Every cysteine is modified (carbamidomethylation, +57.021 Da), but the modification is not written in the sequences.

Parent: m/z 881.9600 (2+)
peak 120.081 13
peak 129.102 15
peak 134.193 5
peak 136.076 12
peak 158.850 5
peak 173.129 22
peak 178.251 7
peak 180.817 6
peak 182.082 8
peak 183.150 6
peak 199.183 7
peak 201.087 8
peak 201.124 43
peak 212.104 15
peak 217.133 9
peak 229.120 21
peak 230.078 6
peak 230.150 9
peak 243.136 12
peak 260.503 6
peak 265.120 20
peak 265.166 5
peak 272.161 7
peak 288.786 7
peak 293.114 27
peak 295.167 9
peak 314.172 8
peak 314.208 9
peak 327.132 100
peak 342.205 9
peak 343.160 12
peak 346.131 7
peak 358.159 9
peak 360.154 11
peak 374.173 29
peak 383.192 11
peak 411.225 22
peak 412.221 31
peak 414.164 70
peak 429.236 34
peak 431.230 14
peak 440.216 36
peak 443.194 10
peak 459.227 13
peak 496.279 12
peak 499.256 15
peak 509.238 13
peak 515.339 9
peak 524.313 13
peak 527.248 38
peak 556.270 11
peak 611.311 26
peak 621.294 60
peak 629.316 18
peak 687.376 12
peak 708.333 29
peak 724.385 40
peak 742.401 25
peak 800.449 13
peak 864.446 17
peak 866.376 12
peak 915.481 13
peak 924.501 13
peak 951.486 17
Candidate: SLLDIEAVTLSPNDLY
Probability: 0.99
Other candidates: none in contention
Modifications: none | Elemental formula: C79H127N17O28 | Theoretical neutral mass: 1761.9036 Da | Precursor mass error: +1.0 ppm | Share of listed intensity explained: 51% | Bonds covered: 7 of 15 | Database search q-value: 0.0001 | Neutral mass: 1761.905 Da | Peptide ends: one end was not made by the enzyme | Order not fixed by the main ion series: S1-L2, I5-A7, V8-S11, P12-D14
Matched peaks: 136.076 Y immonium, 173.129 a2, 182.082 y1, 201.124 b2, 272.161 AVT internal, 295.167 y2, 314.172 IEA internal, 314.208 b3, 327.132 PND internal, 342.205 LLD internal, 343.160 NDL internal, 411.225 b4-H2O, 412.221 LSPN internal, 414.164 SPND internal, 429.236 b4, 440.216 PNDL internal, 524.313 b5-H2O, 621.294 y5, 724.385 b7-H2O, 742.401 b7, 924.501 b9-H2O

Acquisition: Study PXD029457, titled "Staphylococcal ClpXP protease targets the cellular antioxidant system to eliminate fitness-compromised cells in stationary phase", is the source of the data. The sample analysed here came from Staphylococcus aureus. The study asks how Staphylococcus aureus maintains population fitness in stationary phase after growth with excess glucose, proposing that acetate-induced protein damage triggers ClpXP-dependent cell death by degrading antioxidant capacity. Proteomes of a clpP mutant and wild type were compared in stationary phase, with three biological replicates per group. The peptides result from digestion with trypsin. Data were collected on Orbitrap Fusion Lumos.